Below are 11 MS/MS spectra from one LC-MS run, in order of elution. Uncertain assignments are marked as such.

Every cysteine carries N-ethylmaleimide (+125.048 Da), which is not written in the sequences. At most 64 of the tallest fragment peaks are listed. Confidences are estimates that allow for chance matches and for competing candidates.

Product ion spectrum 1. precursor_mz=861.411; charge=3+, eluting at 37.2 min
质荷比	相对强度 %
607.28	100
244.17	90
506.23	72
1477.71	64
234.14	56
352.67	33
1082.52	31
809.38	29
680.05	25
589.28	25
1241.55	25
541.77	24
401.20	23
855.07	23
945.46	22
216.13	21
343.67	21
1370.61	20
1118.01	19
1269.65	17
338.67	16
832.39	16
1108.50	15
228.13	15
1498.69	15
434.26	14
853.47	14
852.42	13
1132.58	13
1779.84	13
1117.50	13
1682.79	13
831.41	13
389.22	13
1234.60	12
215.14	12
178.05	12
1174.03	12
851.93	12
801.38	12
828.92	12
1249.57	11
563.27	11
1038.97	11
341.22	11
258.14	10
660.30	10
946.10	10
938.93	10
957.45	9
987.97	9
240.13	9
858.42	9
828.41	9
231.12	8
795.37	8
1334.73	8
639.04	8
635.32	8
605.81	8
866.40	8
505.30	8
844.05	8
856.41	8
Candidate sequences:
#1 RSFDTPPPPMDEKHNYYASISK isolated at M+2: 99%
Ions assigned: b5 607.28; b4 506.23; y2 234.14; b6(2+) 352.67; y9 1082.52; b14-18(2+) 809.38; b5-18 589.28; b11 1241.55; y9(2+) 541.77; b7(2+) 401.20; precursor-17(3+) 855.07; y8 945.46; y2-18 216.13; b6-18(2+) 343.67; b12 1370.61; b19(2+) M+1 1118.01; b19-18(2+) 1108.50; b13 1498.69; y4 434.26; y15 1779.84; b19(2+) 1117.50; y14 1682.79; y7 831.41; internal PPPP 389.22; b20(2+) 1174.03; b7 801.38; internal EK 258.14; y16(2+) 938.93; internal EK-18 240.13; y10(2+) 605.81; b15-18(2+) 866.40; y5 505.30

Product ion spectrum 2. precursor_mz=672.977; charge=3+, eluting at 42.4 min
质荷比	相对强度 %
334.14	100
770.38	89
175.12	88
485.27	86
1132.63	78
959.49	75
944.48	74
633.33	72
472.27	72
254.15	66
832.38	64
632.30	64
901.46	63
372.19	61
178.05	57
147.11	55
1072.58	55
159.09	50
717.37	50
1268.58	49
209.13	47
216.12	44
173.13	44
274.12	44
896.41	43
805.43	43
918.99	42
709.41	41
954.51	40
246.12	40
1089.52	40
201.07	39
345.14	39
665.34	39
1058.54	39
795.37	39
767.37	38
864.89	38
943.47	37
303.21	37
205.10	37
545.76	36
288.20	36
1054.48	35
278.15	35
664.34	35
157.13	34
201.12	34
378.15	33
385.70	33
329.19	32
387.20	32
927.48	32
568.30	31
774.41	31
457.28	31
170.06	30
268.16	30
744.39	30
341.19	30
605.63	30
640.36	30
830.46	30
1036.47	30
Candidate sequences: none found

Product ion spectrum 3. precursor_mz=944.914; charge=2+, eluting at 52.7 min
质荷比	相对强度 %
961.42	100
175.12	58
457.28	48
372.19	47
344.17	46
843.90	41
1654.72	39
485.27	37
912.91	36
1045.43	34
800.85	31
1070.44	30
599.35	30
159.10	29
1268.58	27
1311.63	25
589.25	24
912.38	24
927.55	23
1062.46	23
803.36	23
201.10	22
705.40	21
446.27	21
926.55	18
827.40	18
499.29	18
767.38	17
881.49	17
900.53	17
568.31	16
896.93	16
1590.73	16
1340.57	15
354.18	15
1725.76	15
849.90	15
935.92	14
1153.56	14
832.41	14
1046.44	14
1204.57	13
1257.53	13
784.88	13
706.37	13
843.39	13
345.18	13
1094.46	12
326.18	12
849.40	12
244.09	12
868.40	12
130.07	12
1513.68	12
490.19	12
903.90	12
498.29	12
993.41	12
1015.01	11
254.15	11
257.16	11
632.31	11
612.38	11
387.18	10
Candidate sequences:
#1 KGADIM(+15.99)YTGTVDCW(+31.99)R: 65%
Ions assigned: y1 175.12; a5 457.28; b4 372.19; b5 485.27; precursor-64(2+) 912.91; b12 1268.58; b6-64 568.31; y10-64 1340.57; b4-18 354.18; b11 1153.56; y9 1257.53; y8 1094.46; y7 993.41; b3 257.16; b6 632.31

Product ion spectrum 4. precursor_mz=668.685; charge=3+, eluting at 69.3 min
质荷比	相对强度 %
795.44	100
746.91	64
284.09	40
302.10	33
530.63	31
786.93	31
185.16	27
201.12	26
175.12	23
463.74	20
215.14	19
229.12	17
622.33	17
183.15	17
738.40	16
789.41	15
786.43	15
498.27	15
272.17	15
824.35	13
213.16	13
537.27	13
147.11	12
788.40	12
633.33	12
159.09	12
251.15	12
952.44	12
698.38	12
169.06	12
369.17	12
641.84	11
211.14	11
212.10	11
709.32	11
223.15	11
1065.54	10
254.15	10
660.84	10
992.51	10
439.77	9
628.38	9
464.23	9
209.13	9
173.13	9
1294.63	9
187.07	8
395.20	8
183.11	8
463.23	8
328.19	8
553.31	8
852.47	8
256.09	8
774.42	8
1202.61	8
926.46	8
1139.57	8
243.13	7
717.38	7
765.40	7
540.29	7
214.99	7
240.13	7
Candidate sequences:
#1 EGDLPPLW(+31.99)WHIVTRPR: 45%
#2 EGDLPPLWW(+31.99)HIVTRPR: 40%
Ions assigned for the first candidate: y12(2+) 795.44; y11(2+) 746.91; b3-18 284.09; b3 302.10; y12-17(2+) 786.93; internal IV-28 185.16; internal VT 201.12; y1 175.12; internal DL 229.12; internal LP-28 183.15; y11-17(2+) 738.40; y12-18(2+) 786.43; y2 272.17; internal IV 213.16; y9-17(2+) 633.33; immonium W 159.09; internal HI 251.15; y10(2+) 698.38; b2-18 169.06; y9(2+) 641.84; internal LP 211.14; internal HI-28 223.15; y7(2+) 439.77; y5 628.38; internal VT-28 173.13; b2 187.07; internal VT-18 183.11

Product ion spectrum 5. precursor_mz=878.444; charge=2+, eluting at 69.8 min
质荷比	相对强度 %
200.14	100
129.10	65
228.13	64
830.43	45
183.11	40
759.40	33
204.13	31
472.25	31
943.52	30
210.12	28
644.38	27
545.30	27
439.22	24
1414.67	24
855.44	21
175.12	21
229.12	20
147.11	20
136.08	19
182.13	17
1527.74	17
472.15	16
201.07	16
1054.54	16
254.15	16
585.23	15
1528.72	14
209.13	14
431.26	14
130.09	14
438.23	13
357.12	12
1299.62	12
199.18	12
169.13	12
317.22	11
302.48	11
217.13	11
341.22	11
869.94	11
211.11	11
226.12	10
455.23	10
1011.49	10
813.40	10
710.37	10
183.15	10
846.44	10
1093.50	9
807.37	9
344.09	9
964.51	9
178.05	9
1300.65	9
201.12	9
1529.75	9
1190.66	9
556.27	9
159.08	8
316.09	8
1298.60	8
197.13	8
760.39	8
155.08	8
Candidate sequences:
#1 QVIDCQLADVNNLGK isolated at M+1: 99%
Ions assigned: a2 200.14; y1-18 129.10; b2 228.13; y8 830.43; y7 759.40; y2 204.13; y9 943.52; b2-18 210.12; y6 644.38; y5 545.30; b4-17 439.22; y12 1414.67; internal ID 229.12; y1 147.11; y13 1527.74; internal DCQ 472.15; y10-17 1054.54; internal IDCQ 585.23; y4 431.26; y1-17 130.09; b4-18 438.23; internal CQ 357.12; y11 1299.62; y3 317.22; b3 341.22; b2-17 211.11; y8-17 813.40; b9-18 1093.50; internal DC 344.09; internal ID-28 201.12; internal DC-28 316.09

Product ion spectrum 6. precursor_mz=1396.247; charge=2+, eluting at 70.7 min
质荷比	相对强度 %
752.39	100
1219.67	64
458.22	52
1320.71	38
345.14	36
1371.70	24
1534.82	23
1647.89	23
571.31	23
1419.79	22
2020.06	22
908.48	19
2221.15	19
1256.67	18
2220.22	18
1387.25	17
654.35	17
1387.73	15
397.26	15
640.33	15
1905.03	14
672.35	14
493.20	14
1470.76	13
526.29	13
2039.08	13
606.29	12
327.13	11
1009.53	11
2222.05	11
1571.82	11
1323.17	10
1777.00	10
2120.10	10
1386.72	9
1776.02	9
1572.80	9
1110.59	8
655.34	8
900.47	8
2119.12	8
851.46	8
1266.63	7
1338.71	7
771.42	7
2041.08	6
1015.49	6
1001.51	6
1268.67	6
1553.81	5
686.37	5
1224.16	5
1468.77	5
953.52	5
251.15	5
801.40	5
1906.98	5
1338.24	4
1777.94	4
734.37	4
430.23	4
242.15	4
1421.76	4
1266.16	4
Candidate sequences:
#1 DTQLITVDEKLDVTPLTGVPEEHIK isolated at M+1: 99%
Ions assigned: y6 752.39; y11 1219.67; b4 458.22; y12 1320.71; b3 345.14; b12 1371.70; y14 1534.82; y15 1647.89; b5 571.31; y13 1419.79; y18 2020.06; y8 908.48; b11 1256.67; b6-18 654.35; y3 397.26; y17 1905.03; b6 672.35; internal PEEH 493.20; b13 1470.76; y4 526.29; b19 2039.08; internal PEEHI 606.29; b3-18 327.13; y9 1009.53; b14 1571.82; precursor-18(2+) 1386.72; y20(2+) 1110.59; y5 655.34; y19 2119.12; y7 851.46; b7 771.42; b9 1015.49; y18-18(2+) 1001.51; b14-18 1553.81; internal HI 251.15; a4 430.23; internal QL 242.15; b23(2+) 1266.16

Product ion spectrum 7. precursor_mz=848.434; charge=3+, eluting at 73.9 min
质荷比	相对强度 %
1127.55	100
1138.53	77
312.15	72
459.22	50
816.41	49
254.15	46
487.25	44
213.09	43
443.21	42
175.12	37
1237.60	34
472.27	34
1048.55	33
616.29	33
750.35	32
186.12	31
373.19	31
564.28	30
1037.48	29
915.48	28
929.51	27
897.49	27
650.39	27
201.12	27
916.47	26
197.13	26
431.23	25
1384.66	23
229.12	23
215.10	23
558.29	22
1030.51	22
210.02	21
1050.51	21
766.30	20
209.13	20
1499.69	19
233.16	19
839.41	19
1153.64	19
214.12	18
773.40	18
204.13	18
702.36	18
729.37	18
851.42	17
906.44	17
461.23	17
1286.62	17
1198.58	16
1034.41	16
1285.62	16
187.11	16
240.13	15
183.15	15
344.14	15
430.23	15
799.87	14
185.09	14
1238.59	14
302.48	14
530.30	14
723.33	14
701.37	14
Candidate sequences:
#1 VDIDISGTKVEVSAPDVSIEGPEGK isolated at M+2: 99%
Ions assigned: y11 1127.55; internal PDV 312.15; y8 816.41; y5 487.25; b4 443.21; y6 616.29; y2-18 186.12; y11(2+) 564.28; y9 915.48; b2 215.10; y10 1030.51; y2 204.13; y7 729.37; y13 M+1 1286.62; y12 1198.58; y13 1285.62; a2 187.11; internal DID 344.14; y4 430.23

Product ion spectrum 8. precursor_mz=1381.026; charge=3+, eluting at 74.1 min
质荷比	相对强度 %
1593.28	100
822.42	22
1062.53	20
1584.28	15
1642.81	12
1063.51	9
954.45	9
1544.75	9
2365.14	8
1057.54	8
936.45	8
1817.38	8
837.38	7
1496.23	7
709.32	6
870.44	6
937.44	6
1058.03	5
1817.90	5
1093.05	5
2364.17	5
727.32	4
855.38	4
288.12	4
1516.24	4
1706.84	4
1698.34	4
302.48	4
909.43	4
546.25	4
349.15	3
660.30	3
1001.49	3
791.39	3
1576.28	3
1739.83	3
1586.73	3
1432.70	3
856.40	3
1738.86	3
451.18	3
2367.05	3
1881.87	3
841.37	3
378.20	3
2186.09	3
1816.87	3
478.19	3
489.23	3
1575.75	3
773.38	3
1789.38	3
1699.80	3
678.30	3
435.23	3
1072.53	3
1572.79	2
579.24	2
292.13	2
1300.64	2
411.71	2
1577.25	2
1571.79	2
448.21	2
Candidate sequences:
#1 LYTEGYQVPPGATYTAIEAPKGEFGVYLVSDGSSRPYR isolated at M+2: 90%
Ions assigned: y30(2+) 1593.28; y7 822.42; y30-18(2+) 1584.28; y31(2+) 1642.81; b8 954.45; y29(2+) 1544.75; y19(2+) 1057.54; b8-18 936.45; y34(2+) M+1 1817.38; b7-18 837.38; y28(2+) 1496.23; b6-18 709.32; y8 937.44; y20(2+) 1093.05; b6 727.32; b7 855.38; internal TEG 288.12; y32(2+) 1706.84; y32-17(2+) 1698.34; b5-18 546.25; internal GYQ 349.15; b3 378.20; y34(2+) 1816.87; internal EGYQ 478.19; b4-18 489.23; y3 435.23; y7(2+) 411.71; internal GYQV 448.21

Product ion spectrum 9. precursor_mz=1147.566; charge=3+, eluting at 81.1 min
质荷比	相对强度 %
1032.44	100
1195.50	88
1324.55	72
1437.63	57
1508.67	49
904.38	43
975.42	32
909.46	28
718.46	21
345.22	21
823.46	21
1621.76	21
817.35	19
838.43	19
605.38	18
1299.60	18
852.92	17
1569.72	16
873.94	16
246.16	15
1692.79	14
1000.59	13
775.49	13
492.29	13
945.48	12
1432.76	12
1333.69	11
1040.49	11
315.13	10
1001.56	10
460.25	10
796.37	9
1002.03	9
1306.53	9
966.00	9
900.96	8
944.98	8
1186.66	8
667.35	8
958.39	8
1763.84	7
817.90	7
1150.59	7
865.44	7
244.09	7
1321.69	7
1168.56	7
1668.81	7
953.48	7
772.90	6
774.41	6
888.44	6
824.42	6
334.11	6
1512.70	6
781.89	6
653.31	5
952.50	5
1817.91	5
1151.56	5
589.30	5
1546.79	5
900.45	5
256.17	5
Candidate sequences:
#1 ILGAHILGPGAGEM(+15.99)VNEAALALEYGASCEDVAR isolated at M+2: 99%
Ions assigned: y9 1032.44; y10 1195.50; y11 1324.55; y12 1437.63; y13 1508.67; y7 904.38; y8 975.42; b19(2+) 909.46; b7 718.46; y3 345.22; y14 1621.76; y6 817.35; b17(2+) 838.43; b6 605.38; y30-17(2+) 1569.72; b18(2+) 873.94; y2 246.16; y15 1692.79; b11 1000.59; b5 492.29; b15 1432.76; b14 1333.69; internal NEA 315.13; y4 460.25; y11-18 1306.53; b20(2+) 966.00; b19-17(2+) 900.96; b13 1186.66; b14(2+) 667.35; y8-17 958.39; y16 1763.84; b18-17(2+) 865.44; internal NE 244.09; internal GEM(+15.99) 334.11; b19 1817.91; y5 589.30; b16 1546.79; b19-18(2+) 900.45; internal AAL 256.17

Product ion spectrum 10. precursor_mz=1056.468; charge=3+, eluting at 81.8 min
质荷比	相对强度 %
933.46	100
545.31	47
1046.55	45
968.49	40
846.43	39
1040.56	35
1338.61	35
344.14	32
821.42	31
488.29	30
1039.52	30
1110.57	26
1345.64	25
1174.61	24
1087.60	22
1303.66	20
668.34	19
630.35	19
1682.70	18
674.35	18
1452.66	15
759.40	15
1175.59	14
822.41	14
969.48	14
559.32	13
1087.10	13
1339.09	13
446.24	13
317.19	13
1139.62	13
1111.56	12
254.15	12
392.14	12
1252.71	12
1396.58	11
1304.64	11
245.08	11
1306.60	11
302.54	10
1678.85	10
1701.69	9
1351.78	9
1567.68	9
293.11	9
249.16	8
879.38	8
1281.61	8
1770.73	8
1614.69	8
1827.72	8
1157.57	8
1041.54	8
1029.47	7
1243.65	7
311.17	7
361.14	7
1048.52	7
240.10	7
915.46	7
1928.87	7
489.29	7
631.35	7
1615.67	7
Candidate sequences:
#1 VDEFPLCGHM(+15.99)VSDEYEQLSSEALEAAR isolated at M+1: 60%
#2 VDEFPLCGHM(+15.99)VSDEYEQ(+0.98)LSSEALEAAR: 30%
Ions assigned for the first candidate: y9 933.46; y10 1046.55; y8 846.43; b3 344.14; y11 1174.61; y12 1303.66; y6 630.35; b14-18 1682.70; y7 759.40; y5 559.32; y4 446.24; y3 317.19; internal DEF 392.14; y11-17 1157.57; y9-18 915.46

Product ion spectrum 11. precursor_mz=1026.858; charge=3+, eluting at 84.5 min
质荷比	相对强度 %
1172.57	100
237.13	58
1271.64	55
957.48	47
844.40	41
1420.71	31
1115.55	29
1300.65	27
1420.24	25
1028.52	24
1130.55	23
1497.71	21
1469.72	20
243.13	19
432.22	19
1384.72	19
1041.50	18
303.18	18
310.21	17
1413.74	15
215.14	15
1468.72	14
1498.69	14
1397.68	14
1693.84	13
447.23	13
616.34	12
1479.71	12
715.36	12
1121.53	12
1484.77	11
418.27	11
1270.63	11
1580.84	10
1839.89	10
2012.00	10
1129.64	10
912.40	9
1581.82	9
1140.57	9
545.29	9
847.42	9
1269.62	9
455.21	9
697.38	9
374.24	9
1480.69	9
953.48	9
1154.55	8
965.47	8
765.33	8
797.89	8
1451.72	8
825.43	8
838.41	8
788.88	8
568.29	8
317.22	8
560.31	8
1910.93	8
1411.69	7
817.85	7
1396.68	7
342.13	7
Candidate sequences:
#1 ELLTEFGYKGEETPVIVGSALCALEQR isolated at M+1: 99%
Ions assigned: y10 1172.57; y11 1271.64; y7 957.48; y6 844.40; y9 1115.55; y8 1028.52; b13 1497.71; a13 1469.72; b2 243.13; y3 432.22; y12 1384.72; y2 303.18; internal PVI 310.21; a2 215.14; b15 1693.84; y5 616.34; b13-18 1479.71; b6-18 715.36; y14 1580.84; b15(2+) 847.42; b13-17 1480.69; y10-18 1154.55; b14(2+) 797.89; b15-18(2+) 838.41; b14-18(2+) 788.88; b5-18 568.29

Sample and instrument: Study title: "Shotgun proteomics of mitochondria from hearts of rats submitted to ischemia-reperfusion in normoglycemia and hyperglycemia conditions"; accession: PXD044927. This one is from Rattus norvegicus. Mitochondria isolated from perfused hearts; proteins briefly run into SDS-PAGE, single band excised, trypsin digested; label-free LC-MS/MS on Q Exactive HF. The protein sample was treated with trypsin for digestion. Data acquired on Q Exactive HF.